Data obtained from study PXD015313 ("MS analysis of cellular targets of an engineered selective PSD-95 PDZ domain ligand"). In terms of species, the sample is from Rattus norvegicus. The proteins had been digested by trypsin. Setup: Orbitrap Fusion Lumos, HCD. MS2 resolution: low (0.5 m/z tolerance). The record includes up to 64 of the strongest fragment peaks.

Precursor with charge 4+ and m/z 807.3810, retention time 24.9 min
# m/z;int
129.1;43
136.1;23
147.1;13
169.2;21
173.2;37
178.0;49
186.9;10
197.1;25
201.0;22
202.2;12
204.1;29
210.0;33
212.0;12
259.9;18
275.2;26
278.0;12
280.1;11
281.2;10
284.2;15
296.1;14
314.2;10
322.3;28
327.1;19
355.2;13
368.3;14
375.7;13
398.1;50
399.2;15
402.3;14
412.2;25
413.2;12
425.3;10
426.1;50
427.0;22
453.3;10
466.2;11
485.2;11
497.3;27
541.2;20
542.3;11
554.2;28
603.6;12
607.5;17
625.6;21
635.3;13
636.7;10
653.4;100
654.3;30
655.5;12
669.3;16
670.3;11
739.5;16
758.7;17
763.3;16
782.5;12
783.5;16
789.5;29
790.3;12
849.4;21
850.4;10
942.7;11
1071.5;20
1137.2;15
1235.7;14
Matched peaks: -
Proposed peptides: no peptide assigned
Measured neutral mass: 3225.495 Da